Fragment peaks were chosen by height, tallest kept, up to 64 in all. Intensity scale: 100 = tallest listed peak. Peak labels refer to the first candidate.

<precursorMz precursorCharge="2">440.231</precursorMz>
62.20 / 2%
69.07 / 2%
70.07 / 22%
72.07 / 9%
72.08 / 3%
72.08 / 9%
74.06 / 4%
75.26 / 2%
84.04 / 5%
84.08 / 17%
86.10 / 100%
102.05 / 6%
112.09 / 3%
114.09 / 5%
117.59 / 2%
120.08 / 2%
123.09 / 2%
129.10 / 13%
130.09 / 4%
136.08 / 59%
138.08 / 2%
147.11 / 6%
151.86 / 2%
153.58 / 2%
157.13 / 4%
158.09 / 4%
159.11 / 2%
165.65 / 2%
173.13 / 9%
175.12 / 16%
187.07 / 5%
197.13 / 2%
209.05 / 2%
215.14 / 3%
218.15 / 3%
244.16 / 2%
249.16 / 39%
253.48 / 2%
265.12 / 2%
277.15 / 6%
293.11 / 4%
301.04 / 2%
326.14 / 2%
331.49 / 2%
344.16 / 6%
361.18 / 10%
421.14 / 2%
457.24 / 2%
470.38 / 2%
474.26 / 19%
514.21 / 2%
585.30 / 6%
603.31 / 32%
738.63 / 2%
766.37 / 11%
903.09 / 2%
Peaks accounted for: 175.12 -> y1 | 361.18 -> y3 | 474.26 -> y4 | 603.31 -> y5 | 766.37 -> y6 | 277.15 -> b2 | 158.09 -> y1-NH3 | 344.16 -> y3-NH3 | 457.24 -> y4-NH3 | 585.30 -> y5-H2O | 249.16 -> a2 | 187.07 -> internal GE | 265.12 -> internal YE-CO | 293.11 -> internal YE | 84.04 -> immonium E-H2O | 86.10 -> immonium L/I | 102.05 -> immonium E | 112.09 -> immonium R-NH3 | 136.08 -> immonium Y
Peptide candidates:
#1 LYEIGER 0.99
Mods: none; Elemental formula: C39H62N10O13; Bonds covered: 5 of 6; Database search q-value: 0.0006; Protein match: NADH-quinone oxidoreductase subunit I (nuoI, A0A0K2G7L4); Position in protein: 145-151; Species: Nitrospira moscoviensis; Neutral mass: 878.447 Da; Order not shown by the fragments: G5-E6

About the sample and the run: The sample was sourced from Nitrospira moscoviensis. Recorded for this sample: run type: fraction series; strain: M-1; genome: NZ_CP011801.1; material: cells; medium: NOB mineral salts medium with nitrite; setting: membrane bioreactor, steady state; extract: soluble protein fraction, high pH reversed-phase fractionated; fraction: high pH fraction 2. For digestion, trypsin was used. MS/MS acquired on Q Exactive.